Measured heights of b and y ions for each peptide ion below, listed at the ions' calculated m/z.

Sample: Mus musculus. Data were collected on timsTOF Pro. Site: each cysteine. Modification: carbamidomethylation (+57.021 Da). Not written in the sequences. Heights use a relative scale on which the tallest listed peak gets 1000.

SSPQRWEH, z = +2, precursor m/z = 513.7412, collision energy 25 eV
[471.199, 434] [y3],
[556.284, 860] [b5],
[627.300, 235] [y4],
[742.363, 441] [b6],
[755.358, 478] [y5],
[852.411, 1000] [y6],
[871.406, 331] [b7],
[939.443, 243] [y7]

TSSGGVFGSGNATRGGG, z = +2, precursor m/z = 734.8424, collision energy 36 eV
[346.183, 416] [y4],
[390.162, 911] [b5],
[447.231, 426] [y5],
[489.230, 396] [b6],
[518.268, 743] [y6],
[632.311, 307] [y7],
[636.299, 733] [b7],
[689.333, 891] [y8],
[693.320, 406] [b8],
[776.365, 584] [y9],
[833.386, 1000] [y10],
[837.374, 198] [b10],
[980.454, 762] [y11],
[1022.454, 198] [b12],
[1079.523, 604] [y12]

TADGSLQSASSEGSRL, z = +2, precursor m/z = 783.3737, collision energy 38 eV
[345.140, 464] [b4],
[375.235, 589] [y3],
[432.173, 554] [b5],
[432.257, 634] [y4],
[545.257, 491] [b6],
[561.299, 679] [y5],
[648.331, 956] [y6],
[673.315, 643] [b7],
[735.363, 804] [y7],
[760.347, 393] [b8],
[806.400, 1000] [y8],
[831.384, 80] [b9],
[893.432, 643] [y9],
[918.416, 223] [b10],
[1005.448, 80] [b11],
[1021.491, 339] [y10]

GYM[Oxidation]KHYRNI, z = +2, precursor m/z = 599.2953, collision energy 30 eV
[368.127, 704] [b3],
[402.246, 252] [y3],
[496.222, 178] [b4],
[565.309, 511] [y4],
[633.281, 682] [b5],
[702.368, 526] [y5],
[796.345, 556] [b6],
[830.463, 1000] [y6]

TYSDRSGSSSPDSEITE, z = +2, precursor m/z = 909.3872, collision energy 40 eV
[352.150, 295] [b3],
[362.192, 271] [y3],
[491.235, 277] [y4],
[578.267, 259] [y5],
[623.278, 398] [b5],
[693.294, 54] [y6],
[710.310, 632] [b6],
[767.332, 374] [b7],
[790.346, 1000] [y7],
[854.364, 404] [b8],
[877.379, 289] [y8],
[941.396, 295] [b9],
[964.411, 145] [y9],
[1028.428, 337] [b10],
[1051.443, 193] [y10]